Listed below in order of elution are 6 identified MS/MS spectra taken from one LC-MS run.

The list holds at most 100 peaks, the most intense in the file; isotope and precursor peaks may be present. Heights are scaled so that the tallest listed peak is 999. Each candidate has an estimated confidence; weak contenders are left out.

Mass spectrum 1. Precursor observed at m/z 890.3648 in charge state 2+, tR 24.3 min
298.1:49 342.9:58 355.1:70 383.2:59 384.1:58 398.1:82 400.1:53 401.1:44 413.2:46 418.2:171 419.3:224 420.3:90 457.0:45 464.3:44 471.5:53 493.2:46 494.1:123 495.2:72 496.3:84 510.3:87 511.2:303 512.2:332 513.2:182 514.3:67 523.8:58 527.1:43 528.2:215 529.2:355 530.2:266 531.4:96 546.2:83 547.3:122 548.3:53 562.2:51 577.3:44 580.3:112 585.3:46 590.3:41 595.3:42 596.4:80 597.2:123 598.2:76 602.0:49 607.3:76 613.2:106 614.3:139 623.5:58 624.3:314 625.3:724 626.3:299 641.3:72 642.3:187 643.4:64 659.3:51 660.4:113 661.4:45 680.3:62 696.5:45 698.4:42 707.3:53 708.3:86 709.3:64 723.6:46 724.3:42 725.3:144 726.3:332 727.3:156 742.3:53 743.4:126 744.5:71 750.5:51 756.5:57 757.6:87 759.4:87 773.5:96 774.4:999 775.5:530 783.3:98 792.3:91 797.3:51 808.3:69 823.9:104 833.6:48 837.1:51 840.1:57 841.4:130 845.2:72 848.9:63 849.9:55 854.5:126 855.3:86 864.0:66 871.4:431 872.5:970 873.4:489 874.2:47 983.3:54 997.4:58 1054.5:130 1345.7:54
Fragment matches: 726.3 y7+, 797.3 y8+, 997.4 y10+, 597.2 b6+, 783.3 b8+, 854.5 b9+, 983.3 b10+, 1054.5 b11+, 759.4 b16++, 823.9 b17++, 708.3 y7-H2O+, 727.3 y7+ isotope, 855.3 b9+ isotope
Peptide: MAADHAADAEAPAHSAED (90%)
PTMs: none
Error: -0.9 ppm
Cleavages seen: 7 of 17

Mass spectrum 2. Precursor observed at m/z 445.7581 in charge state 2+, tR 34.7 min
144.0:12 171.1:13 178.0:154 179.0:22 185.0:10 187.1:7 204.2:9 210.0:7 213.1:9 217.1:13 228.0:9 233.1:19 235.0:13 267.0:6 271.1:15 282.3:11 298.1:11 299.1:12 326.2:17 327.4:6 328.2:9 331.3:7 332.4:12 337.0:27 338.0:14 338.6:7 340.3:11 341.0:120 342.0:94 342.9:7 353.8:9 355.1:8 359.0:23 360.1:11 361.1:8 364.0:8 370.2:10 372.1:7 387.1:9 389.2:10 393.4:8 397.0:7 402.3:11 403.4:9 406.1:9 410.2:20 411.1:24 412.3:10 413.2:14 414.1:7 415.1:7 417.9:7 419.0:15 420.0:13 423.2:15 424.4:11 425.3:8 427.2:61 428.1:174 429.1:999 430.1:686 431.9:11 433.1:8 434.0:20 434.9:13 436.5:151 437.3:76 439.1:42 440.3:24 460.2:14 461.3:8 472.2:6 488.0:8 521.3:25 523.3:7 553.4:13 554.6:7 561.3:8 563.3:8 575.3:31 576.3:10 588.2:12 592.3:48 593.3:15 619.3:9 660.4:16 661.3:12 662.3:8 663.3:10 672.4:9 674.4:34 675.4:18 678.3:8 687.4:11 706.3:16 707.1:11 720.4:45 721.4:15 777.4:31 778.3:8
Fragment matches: 521.3 y5+, 592.3 y6+, 720.4 y8+, 777.4 y9+, 575.3 y6-NH3+, 436.5 parent-H2O++, 576.3 y6-NH3+ isotope, 593.3 y6+ isotope, 721.4 y8+ isotope, 778.3 y9+ isotope
Peptide: LGGAAAFVGK (90%)
PTMs: none
Error: -0.6 ppm
Cleavages seen: 4 of 9

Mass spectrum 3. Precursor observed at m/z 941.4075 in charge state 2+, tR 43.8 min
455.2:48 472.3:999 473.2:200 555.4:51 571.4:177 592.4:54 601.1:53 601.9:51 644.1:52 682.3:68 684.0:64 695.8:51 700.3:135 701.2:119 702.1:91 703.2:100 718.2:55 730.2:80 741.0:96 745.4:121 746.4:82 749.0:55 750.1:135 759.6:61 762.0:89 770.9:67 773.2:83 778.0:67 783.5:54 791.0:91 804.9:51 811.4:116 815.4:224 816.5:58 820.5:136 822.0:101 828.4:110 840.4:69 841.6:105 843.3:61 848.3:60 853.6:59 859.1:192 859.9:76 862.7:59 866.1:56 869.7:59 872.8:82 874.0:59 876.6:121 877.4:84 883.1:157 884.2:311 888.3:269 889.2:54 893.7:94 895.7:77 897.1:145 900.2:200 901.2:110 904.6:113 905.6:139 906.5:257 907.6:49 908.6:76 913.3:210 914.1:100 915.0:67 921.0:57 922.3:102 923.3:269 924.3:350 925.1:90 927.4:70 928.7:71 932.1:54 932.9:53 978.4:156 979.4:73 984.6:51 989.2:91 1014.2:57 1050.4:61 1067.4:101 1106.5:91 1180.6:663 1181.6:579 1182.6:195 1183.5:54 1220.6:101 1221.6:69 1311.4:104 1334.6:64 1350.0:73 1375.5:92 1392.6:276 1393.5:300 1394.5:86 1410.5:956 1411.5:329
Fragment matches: 472.3 y4+, 571.4 y5+, 700.3 y6+, 815.4 y7+, 978.4 y8+, 1106.5 y9+, 1220.6 y10+, 840.4 y14++, 1067.4 b9+, 1311.4 b11+, 1410.5 b12+, 455.2 y4-NH3+, 682.3 y6-H2O+, 644.1 b6-H2O+, 1050.4 b9-NH3+, 1392.6 b12-H2O+, 1393.5 b12-NH3+, 473.2 y4+ isotope, 816.5 y7+ isotope, 979.4 y8+ isotope, 1221.6 y10+ isotope, 1394.5 b12-NH3+ isotope, 1411.5 b12+ isotope
Peptide: SDEDSQNQYDEVPLSR (99%)
PTMs: none
Error: -1.1 ppm
Cleavages seen: 8 of 15

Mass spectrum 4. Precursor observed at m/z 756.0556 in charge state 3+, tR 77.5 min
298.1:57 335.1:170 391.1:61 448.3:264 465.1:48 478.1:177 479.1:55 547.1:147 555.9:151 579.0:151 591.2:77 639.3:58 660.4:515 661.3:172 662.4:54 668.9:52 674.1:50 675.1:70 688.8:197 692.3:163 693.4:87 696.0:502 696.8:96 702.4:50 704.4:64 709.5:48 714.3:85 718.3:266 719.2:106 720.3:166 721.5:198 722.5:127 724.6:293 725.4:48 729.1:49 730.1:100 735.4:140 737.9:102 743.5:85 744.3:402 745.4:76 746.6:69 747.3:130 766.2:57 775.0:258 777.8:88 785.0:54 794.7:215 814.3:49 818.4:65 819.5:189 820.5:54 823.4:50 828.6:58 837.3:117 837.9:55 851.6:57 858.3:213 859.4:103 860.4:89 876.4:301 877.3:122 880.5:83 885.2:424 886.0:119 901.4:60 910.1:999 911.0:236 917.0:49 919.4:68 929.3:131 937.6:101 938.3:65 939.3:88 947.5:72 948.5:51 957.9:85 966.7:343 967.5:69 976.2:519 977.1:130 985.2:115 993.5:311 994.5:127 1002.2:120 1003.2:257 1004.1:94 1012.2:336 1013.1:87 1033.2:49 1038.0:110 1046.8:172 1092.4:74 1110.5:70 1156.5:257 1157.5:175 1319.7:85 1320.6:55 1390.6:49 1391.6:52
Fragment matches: 335.1 y2+, 448.3 y3+, 661.3 y5+, 718.3 y6+, 876.4 y8+, 947.5 y9+, 1110.5 y10+, 555.9 y10++, 743.5 y13++, 985.2 y18++, 298.1 b3+, 880.5 b9+, 993.5 b10+, 1156.5 b11+, 579.0 b11++, 1319.7 b12+, 660.4 b12++, 1390.6 b13+, 696.0 b13++, 724.6 b14++, 775.0 b15++, 910.1 b18++, 966.7 b19++, 1046.8 b20++, 858.3 y8-H2O+, 976.2 y18-H2O++, 662.4 y5+ isotope, 719.2 y6+ isotope, 877.3 y8+ isotope, 948.5 y9+ isotope, 994.5 b10+ isotope, 1157.5 b11+ isotope, 1320.6 b12+ isotope, 1391.6 b13+ isotope
Peptide: SPLPIGTDVIYYAGTGNVLC[Carbamidomethyl]R (99%)
PTMs: carbamidomethylation on C20
Error: -0.6 ppm
Cleavages seen: 13 of 20

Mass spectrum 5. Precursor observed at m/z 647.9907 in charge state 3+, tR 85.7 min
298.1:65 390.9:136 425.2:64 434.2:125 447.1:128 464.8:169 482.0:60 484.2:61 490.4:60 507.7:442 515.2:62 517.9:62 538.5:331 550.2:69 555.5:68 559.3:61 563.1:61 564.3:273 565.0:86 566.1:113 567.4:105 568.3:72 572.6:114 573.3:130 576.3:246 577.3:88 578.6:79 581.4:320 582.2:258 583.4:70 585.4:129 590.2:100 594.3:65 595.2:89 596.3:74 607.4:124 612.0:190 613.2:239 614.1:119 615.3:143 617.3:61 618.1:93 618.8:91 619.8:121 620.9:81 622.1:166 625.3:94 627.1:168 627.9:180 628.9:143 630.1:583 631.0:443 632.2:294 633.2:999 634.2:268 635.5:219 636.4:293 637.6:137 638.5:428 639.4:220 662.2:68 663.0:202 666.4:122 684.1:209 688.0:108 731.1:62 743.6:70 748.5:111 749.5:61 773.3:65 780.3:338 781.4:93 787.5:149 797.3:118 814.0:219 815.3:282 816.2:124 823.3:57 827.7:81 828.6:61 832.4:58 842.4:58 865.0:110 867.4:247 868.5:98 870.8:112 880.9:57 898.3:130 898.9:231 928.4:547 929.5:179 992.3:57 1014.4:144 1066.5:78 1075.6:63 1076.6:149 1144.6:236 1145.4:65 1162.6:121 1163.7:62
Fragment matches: 447.1 y4+, 576.3 y5+, 633.2 y6+, 780.3 y7+, 867.4 y8+, 434.2 y8++, 1014.4 y9+, 507.7 y9++, 564.3 y10++, 298.1 b3+, 464.8 b9++, 1075.6 b10+, 538.5 b10++, 1162.6 b11+, 684.1 b13++, 748.5 b14++, 1144.6 b11-H2O+, 928.4 b9+ or y17++, 634.2 y6+ isotope, 781.4 y7+ isotope, 868.5 y8+ isotope, 1145.4 b11-H2O+ isotope, 1163.7 b11+ isotope
Peptide: SPLPSLGYIFSFGEDNAK (99%)
PTMs: none
Error: -0.9 ppm
Cleavages seen: 8 of 17

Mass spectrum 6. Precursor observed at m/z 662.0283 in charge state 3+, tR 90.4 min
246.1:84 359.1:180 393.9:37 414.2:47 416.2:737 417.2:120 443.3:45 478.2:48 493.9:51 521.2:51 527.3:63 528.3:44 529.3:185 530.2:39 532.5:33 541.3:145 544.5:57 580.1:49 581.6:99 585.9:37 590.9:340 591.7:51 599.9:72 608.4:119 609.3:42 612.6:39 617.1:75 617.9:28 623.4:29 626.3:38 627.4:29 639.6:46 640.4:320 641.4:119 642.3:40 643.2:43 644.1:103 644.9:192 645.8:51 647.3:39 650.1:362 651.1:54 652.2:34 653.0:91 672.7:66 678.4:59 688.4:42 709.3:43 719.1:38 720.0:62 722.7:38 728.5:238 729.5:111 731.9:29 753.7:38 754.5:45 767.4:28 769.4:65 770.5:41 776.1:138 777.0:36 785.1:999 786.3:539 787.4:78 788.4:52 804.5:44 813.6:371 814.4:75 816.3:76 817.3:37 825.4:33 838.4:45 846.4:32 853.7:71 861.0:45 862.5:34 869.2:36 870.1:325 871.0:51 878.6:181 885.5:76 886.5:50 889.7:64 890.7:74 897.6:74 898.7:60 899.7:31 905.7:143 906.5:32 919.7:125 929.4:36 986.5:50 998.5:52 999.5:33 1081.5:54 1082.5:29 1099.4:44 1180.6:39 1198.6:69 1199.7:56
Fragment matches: 246.1 y2+, 359.1 y3+, 416.2 y4+, 529.3 y5+, 885.5 y8+, 986.5 y9+, 608.4 y11++, 878.6 y16++, 414.2 b4+, 527.3 b5+, 640.4 b6+, 998.5 b9+, 1198.6 b11+, 728.5 b13++, 785.1 b14++, 813.6 b15++, 870.1 b16++, 905.7 b17++, 541.3 b10-H2O++, 1180.6 b11-H2O+, 590.9 b11-H2O++, 776.1 b14-H2O++, 417.2 y4+ isotope, 530.2 y5+ isotope, 641.4 b6+ isotope, 886.5 y8+ isotope, 999.5 b9+ isotope, 1199.7 b11+ isotope
Peptide: DLGQLIEQTTVEQLGIAR (99%)
PTMs: none
Error: -0.3 ppm
Cleavages seen: 13 of 17

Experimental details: Only two runs are present: one labelled as a control and one labelled 'PDSSalt', probably a salt treatment or a different sample type. The enzyme used for digestion was trypsin. Which fragmentation method? CID. Fragment tolerance: 0.5 m/z.